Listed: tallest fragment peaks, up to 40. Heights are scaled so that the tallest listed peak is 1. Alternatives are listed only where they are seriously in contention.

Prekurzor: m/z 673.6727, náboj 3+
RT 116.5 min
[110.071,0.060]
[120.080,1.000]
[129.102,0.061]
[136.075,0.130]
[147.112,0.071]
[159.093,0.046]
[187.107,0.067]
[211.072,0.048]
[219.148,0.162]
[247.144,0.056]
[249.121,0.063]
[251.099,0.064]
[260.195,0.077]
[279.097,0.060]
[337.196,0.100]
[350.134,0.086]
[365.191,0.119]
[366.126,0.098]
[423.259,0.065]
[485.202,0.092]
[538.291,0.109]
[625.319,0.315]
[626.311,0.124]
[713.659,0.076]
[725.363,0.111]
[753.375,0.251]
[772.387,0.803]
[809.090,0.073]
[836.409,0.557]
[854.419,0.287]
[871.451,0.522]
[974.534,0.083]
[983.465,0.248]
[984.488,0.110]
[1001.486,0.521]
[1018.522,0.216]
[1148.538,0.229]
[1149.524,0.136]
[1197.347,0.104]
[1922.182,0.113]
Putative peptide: GGLHPYGATFFVFSDYLK
Est. probability: 0.99
Alternative assignments: nothing close
Mods: none | Molecular formula: C99H135N21O25 | Matched intensity: 83% | Bond coverage: 11 of 17 | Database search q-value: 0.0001 | Protein match: Transketolase (tkt, P66962) | Residues: 424-441 | Species: Staphylococcus aureus | Neutral mass: 2017.996 Da | Specificity: one end was not made by the enzyme | Residues the ladder does not order: G1-H4, P5-Y6, G7-A8, F13-S14
Annotated peaks: 110.071 (imm. H), 120.080 (imm. F), 129.102 (y(1)-H2O), 136.075 (imm. Y), 147.112 (y(1)), 219.148 (internal FV-CO), 247.144 (internal FV), 249.121 (internal TF), 260.195 (y(2)), 279.097 (internal DY), 337.196 (a(4)), 350.134 (internal FSD), 365.191 (b(4)), 366.126 (internal SDY), 423.259 (y(3)), 538.291 (y(4)), 625.319 (b(6)), 753.375 (b(8)), 772.387 (y(6)), 836.409 (b(9)-H2O), 854.419 (b(9)), 871.451 (y(7)), 983.465 (b(10)-H2O), 1001.486 (b(10)), 1018.522 (y(8)), 1148.538 (b(11))

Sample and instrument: Sample from Staphylococcus aureus. The study asks how Staphylococcus aureus maintains population fitness in stationary phase after growth with excess glucose, proposing that acetate-induced protein damage triggers ClpXP-dependent cell death by degrading antioxidant capacity. Proteomes of a clpP mutant and wild type were compared in stationary phase, with three biological replicates per group. Digested with trypsin. The spectra were recorded on Orbitrap Fusion Lumos.